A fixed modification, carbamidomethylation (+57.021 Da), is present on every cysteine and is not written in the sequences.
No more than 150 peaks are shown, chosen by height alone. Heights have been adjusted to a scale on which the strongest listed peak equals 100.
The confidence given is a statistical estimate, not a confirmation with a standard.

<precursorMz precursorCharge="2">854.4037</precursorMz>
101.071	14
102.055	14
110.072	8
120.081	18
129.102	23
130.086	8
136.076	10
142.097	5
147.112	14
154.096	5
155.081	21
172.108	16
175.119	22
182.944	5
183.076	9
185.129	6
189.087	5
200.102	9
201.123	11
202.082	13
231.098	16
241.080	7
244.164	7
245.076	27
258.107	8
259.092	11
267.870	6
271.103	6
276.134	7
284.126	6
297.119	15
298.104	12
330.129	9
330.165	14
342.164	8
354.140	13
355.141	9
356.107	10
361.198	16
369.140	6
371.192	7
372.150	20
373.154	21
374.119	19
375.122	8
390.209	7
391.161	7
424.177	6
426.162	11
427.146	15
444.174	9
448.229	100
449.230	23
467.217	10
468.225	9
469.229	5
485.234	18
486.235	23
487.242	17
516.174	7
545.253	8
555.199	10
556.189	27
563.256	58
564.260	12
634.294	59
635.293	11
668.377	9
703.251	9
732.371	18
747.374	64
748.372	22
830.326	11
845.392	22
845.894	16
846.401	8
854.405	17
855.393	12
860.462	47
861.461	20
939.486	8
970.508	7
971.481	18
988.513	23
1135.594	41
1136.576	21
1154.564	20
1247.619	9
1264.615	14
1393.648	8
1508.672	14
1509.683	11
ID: QADEEFQILAN[Deamidated]SWR [high]
Molecular formula: C75H110N20O26 | Theoretical neutral mass: 1706.7900 Da | Precursor mass error: +1.7 ppm | Backbone bonds with an ion: 12 of 13 | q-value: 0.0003 | Protein: Dolichyl-diphosphooligosaccharide--protein glycosyltransferase subunit MAGT1 (MAGT1, Q9H0U3) | Protein's organism: Homo sapiens | Neutral mass: 1706.793 Da | Stretches of unproven order: Q1-A2
Peak labels:
mz,ion
448.229,y3
747.374,y6
634.294,y5
563.256,y4
860.462,y7
1135.594,y9
556.189,b5-NH3
245.076,int. DE
988.513,y8
449.230,y3+i
748.372,y6+i
175.119,y1
845.392,precursor-H2O^2
861.461,y7+i
374.119,int. DEE
971.481,y8-NH3
120.081,imm. F
854.405,precursor^2
845.894,precursor-H2O^2+i
231.098,int. EE-CO
172.108,a2
361.198,y2
427.146,b4-NH3
297.119,b3-H2O
1508.672,y12
102.055,imm. E
1264.615,y10
101.071,a1
298.104,b3-NH3
564.260,y4+i
426.162,b4-H2O
1509.683,y12+i
259.092,int. EE
830.326,b7-H2O
635.293,y5+i
356.107,int. DEE-H2O
555.199,b5-H2O
200.102,b2
703.251,b6-NH3
183.076,b2-NH3
1247.619,y10-NH3
444.174,b4
545.253,y4-H2O
375.122,int. DEE+i
846.401,precursor-H2O^2+2i
1393.648,y11
241.080,int. EE-H2O
970.508,y8-H2O
276.134,int. FQ
185.129,int. LA

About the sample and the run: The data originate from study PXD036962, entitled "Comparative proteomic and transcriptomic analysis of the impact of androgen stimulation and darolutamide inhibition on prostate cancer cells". Sample origin: Homo sapiens. Recorded for this sample: strain: VCaP; material: prostate cancer cell line. The peptides come from proteins digested with trypsin. Which instrument and fragmentation? Q Exactive Plus and HCD.